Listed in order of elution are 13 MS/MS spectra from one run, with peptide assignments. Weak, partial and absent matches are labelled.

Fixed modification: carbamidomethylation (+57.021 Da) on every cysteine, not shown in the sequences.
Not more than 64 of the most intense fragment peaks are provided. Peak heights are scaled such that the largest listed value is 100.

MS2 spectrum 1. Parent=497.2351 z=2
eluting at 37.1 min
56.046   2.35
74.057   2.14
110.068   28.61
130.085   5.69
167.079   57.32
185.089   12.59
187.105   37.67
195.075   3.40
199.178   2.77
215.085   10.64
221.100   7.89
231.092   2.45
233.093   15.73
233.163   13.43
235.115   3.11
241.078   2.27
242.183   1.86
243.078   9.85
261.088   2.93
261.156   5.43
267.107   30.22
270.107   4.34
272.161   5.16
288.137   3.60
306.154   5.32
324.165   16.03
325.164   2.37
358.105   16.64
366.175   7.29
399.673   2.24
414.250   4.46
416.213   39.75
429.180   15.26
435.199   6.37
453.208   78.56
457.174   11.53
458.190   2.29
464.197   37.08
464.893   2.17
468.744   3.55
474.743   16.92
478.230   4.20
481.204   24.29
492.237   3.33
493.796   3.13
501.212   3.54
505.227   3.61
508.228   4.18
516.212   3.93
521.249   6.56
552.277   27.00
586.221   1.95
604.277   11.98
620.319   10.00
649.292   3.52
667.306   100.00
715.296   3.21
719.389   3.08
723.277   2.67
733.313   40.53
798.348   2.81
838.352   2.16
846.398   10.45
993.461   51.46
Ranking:
  FLEEGNER | 0.90
Theoretical neutral mass: 992.4563 Da
Matched intensity: 16%
Precursor neutral mass: 992.456 Da
Order not fixed by the main ion series: E4-R8
Annotation: prec at 993.46; y6 at 733.31; a2 at 233.16; y5 at 604.28; y7 at 846.40; b2 at 261.16; y6-H2O at 715.30

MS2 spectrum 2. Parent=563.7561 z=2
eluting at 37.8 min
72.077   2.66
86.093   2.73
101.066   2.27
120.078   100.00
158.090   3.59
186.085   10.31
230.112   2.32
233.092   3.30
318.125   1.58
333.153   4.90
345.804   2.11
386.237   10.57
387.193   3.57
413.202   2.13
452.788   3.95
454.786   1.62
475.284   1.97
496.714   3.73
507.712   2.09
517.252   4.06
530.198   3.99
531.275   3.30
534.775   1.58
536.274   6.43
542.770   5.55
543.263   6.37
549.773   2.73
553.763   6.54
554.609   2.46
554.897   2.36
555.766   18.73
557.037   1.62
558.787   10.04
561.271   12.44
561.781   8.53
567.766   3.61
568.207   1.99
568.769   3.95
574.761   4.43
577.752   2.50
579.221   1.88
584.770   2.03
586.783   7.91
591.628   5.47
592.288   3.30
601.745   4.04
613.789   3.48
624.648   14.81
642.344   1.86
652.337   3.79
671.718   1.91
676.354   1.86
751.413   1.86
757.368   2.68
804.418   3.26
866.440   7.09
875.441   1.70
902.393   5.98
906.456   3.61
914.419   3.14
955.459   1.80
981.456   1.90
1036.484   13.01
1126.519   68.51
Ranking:
  EMDVEHPAAK | 0.90
Theoretical neutral mass: 1125.5125 Da
Matched intensity: 21%
Precursor neutral mass: 1125.498 Da
Order not fixed by the main ion series: E1-M2, E5-H6, P7-K10
Annotation: prec at 1126.52; y4 at 386.24; y8 at 866.44; y6 at 652.34; a2 at 233.09; y7 at 751.41

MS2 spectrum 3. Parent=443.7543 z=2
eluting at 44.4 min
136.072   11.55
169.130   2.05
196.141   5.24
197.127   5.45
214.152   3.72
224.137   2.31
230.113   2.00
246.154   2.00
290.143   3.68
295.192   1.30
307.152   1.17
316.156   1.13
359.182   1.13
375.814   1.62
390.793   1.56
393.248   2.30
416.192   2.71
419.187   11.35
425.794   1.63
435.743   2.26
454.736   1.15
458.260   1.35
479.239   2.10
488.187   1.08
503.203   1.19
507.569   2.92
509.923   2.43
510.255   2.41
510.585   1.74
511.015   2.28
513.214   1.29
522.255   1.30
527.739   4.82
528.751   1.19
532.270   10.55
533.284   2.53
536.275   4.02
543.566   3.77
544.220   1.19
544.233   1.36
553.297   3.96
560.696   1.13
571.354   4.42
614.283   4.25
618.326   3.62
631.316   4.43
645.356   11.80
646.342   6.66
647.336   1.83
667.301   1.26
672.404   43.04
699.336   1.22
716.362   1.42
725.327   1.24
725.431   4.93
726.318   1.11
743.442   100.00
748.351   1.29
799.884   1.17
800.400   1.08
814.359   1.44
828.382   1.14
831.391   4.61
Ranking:
  QLLIEDR | 0.90
Theoretical neutral mass: 885.4920 Da
Matched intensity: 13%
Precursor neutral mass: 885.494 Da
Order not fixed by the main ion series: Q1-L2, D6-R7
Annotation: y5 at 645.36; y3 at 419.19; y4 at 532.27; a2 at 214.15; y2 at 290.14; b2-H2O at 224.14

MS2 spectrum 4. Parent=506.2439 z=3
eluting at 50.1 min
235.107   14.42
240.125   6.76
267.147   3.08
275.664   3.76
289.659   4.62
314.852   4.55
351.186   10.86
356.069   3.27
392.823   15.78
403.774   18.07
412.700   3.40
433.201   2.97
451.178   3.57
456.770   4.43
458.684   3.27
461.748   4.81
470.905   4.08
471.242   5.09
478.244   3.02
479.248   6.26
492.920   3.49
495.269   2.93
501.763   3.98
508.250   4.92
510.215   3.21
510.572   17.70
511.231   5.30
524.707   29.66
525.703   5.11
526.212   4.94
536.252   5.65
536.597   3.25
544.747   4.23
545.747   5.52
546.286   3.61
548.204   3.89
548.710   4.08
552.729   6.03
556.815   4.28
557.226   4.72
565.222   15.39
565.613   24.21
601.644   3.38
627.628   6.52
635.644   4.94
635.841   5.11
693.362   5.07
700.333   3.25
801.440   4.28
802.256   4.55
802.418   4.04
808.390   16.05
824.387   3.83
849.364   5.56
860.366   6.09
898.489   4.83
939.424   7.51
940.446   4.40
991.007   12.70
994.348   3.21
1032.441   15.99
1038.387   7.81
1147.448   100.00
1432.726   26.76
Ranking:
  RGHQVMDFIEER | 0.90
Theoretical neutral mass: 1515.7252 Da
Matched intensity: 14%
Precursor neutral mass: 1515.710 Da
Order not fixed by the main ion series: R1-H3, E10-R12
Annotation: y6 at 808.39; b3 at 351.19; y7 at 939.42; b4++ at 240.13; b4 at 479.25; y8-NH3++ at 511.23; y5 at 693.36; b5++ at 289.66; b7 at 824.39; y4 at 546.29; b7++ at 412.70; y3 at 433.20

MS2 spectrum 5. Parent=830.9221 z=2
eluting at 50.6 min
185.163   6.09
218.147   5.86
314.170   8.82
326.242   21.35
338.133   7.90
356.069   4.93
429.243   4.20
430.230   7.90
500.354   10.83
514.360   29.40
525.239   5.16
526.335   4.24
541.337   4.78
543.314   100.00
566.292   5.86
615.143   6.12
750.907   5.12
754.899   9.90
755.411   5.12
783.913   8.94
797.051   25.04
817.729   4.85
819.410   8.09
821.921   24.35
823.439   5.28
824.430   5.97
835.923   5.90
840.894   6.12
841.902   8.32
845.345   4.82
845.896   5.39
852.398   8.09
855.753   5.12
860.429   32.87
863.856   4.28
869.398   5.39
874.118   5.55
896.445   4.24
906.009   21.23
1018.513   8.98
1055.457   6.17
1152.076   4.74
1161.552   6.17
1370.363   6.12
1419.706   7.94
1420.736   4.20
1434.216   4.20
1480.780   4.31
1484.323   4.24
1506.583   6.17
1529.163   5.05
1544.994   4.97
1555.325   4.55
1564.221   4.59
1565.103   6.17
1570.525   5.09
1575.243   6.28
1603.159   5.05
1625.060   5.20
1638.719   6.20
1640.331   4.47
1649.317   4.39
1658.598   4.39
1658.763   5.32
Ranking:
  QIGGSSLTGDEAVEIGK | 0.90
Theoretical neutral mass: 1659.8315 Da
Matched intensity: 14%
Precursor neutral mass: 1659.830 Da
Order not fixed by the main ion series: Q1-I2, G3-S6, T8-G9, D10-K17
Annotation: y8 at 860.43; prec-H2O++ at 821.92; y10 at 1018.51; y15 at 1419.71; y11++ at 566.29

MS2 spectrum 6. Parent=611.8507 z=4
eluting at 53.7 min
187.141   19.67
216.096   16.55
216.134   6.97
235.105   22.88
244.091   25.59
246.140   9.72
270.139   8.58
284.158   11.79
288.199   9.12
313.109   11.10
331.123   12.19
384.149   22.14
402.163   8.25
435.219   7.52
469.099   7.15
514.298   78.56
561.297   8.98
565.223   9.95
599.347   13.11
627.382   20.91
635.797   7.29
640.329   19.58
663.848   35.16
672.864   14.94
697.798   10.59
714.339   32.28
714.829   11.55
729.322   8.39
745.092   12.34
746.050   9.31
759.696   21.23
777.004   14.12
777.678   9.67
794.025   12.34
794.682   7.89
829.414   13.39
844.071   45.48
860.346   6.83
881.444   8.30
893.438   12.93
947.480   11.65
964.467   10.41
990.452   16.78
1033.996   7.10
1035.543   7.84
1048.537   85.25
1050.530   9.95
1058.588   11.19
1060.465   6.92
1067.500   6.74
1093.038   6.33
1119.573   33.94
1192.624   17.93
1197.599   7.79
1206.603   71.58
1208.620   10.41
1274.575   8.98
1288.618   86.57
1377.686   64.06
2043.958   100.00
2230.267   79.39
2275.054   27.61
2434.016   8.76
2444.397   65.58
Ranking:
  TLISKPNVIVTPHIGAQTVEAQK | 0.60
Precursor neutral mass: 2443.374 Da
Annotation: y21 at 2230.27; prec at 2444.40; a2 at 187.14

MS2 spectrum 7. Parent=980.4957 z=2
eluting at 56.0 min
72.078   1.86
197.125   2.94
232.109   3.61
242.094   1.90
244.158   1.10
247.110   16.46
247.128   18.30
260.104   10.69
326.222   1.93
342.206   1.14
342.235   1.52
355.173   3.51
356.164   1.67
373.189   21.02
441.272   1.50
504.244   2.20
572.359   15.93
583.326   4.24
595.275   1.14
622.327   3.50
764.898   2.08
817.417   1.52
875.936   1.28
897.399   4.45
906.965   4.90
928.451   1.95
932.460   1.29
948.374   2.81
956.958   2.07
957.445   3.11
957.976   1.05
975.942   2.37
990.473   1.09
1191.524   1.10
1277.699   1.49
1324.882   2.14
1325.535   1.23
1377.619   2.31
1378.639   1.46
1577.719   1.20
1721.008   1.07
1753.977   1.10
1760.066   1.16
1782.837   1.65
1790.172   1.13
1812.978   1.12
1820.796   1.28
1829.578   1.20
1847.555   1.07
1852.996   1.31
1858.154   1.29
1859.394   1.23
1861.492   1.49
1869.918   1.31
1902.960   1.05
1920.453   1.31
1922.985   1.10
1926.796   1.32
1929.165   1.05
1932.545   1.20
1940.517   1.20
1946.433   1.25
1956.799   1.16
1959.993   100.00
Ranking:
  LIVTGVSVEVDEQTDRAE | 0.60
Precursor neutral mass: 1958.977 Da
Annotation: prec at 1959.99; b17++ at 906.97; y12 at 1377.62; y10 at 1191.52

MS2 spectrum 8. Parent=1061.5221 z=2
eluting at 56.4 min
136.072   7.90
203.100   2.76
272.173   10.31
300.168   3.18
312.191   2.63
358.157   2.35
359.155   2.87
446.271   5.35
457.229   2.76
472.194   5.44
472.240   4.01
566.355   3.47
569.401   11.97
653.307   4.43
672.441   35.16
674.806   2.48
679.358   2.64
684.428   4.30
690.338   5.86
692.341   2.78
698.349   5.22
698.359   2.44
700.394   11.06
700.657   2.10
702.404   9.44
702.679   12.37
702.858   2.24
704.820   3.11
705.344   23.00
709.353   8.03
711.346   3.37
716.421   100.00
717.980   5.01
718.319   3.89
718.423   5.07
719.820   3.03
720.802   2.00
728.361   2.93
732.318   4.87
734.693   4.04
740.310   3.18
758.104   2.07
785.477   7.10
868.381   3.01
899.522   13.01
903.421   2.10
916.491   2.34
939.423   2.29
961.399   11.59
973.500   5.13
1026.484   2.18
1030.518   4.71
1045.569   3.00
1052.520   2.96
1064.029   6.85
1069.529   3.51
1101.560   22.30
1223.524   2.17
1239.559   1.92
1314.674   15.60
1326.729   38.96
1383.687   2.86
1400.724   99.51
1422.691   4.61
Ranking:
  MPETQSGTEVYNTDPLIVK | 0.90
Theoretical neutral mass: 2121.0300 Da
Matched intensity: 9%
Precursor neutral mass: 2121.030 Da
Order not fixed by the main ion series: M1-E9, V10-Y11, P15-K19
Annotation: y8 at 899.52; y5 at 569.40; b9 at 961.40; y7 at 785.48; y6 at 684.43; prec-H2O++ at 1052.52; b11 at 1223.52

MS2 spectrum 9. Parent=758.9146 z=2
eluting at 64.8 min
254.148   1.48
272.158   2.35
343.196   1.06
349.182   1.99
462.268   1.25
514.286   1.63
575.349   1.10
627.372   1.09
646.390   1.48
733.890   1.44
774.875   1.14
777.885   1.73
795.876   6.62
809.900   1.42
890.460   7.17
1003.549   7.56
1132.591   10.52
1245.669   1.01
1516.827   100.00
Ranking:
  LGTIEIEDALISSR | 0.99
Theoretical neutral mass: 1515.8144 Da
Matched intensity: 91%
Precursor neutral mass: 1515.815 Da
Order not fixed by the main ion series: L1-T3, E7-D8, S12-R14
Annotation: prec at 1516.83; y10 at 1132.59; y9 at 1003.55; y8 at 890.46; b3 at 272.16; y3 at 349.18; b5 at 514.29; y6 at 646.39; b3-H2O at 254.15; y4 at 462.27; y5 at 575.35; b6 at 627.37; y11 at 1245.67

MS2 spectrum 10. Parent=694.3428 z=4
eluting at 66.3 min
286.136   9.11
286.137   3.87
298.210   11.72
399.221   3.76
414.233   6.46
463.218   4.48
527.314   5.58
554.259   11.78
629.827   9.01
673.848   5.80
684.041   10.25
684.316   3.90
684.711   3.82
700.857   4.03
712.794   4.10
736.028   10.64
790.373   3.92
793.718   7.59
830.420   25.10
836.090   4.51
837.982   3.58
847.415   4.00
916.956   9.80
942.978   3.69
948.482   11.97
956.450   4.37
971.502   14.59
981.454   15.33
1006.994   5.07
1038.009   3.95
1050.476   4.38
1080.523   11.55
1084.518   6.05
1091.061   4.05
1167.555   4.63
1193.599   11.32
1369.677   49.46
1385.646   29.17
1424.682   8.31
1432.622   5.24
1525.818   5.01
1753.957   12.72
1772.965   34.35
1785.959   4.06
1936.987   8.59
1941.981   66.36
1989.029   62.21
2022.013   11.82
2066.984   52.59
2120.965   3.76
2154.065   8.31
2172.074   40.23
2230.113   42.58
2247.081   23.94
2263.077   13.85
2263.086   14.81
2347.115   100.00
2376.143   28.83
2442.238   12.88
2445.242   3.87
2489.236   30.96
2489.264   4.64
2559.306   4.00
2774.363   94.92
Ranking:
  DGIILSNAGHFNNEIDLDKLETMSK | 0.60
Precursor neutral mass: 2773.342 Da
Annotation: prec at 2774.36; b19 at 2066.98; y22 at 2489.24; y21 at 2376.14; y22+++ at 830.42; y20 at 2263.08; b3 at 286.14; b4 at 399.22

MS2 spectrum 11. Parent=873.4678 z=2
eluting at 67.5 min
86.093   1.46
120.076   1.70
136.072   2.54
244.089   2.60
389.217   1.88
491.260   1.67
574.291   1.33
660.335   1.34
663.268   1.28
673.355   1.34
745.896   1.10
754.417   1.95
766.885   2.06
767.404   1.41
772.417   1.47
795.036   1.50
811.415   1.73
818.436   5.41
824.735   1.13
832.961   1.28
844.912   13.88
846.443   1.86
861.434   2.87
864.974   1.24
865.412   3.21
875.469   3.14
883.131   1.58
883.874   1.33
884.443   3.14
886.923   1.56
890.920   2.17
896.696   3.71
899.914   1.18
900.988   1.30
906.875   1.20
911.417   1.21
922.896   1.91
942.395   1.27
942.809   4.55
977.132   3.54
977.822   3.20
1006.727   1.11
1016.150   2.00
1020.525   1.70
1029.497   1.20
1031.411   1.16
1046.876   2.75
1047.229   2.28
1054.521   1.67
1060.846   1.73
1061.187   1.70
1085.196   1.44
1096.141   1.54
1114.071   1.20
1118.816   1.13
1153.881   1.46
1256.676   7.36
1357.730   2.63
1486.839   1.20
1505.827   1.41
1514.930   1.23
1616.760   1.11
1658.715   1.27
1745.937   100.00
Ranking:
  IQFTPDLLPSDITGTK | 0.60
Precursor neutral mass: 1744.921 Da
Annotation: prec at 1745.94; y12 at 1256.68; y8 at 818.44; y13 at 1357.73; b3 at 389.22; prec-NH3++ at 864.97

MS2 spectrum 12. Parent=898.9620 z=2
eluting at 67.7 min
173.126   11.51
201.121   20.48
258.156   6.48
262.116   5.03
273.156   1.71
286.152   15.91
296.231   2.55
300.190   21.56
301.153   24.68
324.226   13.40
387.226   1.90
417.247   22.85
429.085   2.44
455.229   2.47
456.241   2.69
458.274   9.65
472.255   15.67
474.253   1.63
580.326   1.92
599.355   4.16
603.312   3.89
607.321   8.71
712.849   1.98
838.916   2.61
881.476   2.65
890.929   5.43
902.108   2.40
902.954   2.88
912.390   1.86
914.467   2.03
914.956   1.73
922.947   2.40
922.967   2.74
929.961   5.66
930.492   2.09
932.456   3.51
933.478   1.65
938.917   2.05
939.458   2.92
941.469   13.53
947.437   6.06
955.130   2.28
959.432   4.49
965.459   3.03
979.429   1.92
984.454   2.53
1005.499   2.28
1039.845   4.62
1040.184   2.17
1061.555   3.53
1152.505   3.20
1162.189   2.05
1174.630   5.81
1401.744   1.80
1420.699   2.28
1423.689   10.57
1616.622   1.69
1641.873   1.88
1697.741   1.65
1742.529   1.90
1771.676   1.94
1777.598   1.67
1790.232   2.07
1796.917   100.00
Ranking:
  TYMNIIDDSSQIVGIK | 0.60
Precursor neutral mass: 1795.909 Da
Annotation: prec at 1796.92; y3-NH3 at 300.19; y11 at 1174.63; y10 at 1061.56; y13 at 1401.74

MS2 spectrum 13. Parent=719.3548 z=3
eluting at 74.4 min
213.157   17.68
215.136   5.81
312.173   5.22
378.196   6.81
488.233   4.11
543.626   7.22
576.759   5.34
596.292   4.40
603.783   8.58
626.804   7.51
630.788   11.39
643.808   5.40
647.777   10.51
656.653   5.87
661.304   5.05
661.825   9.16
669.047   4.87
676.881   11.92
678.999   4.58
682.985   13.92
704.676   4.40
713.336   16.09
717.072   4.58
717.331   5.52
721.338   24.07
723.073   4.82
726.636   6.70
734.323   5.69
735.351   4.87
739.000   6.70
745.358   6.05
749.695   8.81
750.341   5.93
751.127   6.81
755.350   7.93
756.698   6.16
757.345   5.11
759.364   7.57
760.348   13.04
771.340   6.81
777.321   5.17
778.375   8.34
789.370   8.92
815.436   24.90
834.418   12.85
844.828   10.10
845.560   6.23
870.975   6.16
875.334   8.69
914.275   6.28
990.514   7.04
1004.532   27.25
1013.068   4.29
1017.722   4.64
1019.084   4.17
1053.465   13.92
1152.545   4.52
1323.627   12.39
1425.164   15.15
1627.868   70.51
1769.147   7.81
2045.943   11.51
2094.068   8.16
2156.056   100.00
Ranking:
  VSDPHIADSMVGLIDDISSGK | 0.90
Theoretical neutral mass: 2155.0467 Da
Matched intensity: 29%
Precursor neutral mass: 2155.043 Da
Order not fixed by the main ion series: V1-M10, G12-L13, D15-I17, S18-K21
Annotation: prec at 2156.06; y10 at 1004.53; y7 at 721.34; b10 at 1053.47; y8 at 834.42; b13++ at 661.83; y4 at 378.20; y15-H2O++ at 745.36; b11 at 1152.55

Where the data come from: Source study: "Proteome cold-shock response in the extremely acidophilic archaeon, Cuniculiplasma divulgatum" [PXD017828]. Sample: Cuniculiplasma divulgatum. The study asks how the acidophilic archaeon Cuniculiplasma divulgatum responds to a short cold shock. Triplicate exponential cultures grown at 37 °C were split; one half was placed at 0 °C for 3 h while the other half stayed at 37 °C, and intracellular proteomes were compared by label-free quantification. Enzyme: trypsin.